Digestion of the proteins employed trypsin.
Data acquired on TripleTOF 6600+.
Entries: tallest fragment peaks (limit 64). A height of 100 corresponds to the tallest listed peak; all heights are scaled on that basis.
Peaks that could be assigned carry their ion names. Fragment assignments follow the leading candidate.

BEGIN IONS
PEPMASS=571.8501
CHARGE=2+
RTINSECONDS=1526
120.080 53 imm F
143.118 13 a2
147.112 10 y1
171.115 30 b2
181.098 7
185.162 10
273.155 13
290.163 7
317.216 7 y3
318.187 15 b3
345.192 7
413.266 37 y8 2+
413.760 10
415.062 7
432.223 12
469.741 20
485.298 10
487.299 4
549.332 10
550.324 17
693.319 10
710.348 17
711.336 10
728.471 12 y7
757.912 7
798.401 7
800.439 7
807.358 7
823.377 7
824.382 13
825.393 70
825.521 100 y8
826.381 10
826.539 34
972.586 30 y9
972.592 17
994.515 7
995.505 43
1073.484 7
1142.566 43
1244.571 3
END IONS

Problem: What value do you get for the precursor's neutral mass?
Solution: Computed: 1141.686 Da. Method: (m/z − 1.00728) × 2.

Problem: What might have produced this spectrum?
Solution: AVFPQVIAAVK
Est. probability: 99%
Alternatives: -

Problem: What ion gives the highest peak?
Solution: The peak at m/z 825.521 is assigned to y8, which represents the last 8 residues (PQVIAAVK), charge 1+.

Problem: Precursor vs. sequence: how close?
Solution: The theoretical m/z is 571.8502, which gives an error of -0.2 ppm.

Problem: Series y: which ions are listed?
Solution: y1, y3, y7, y8 and y9.

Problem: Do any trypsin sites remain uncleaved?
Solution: No site was missed.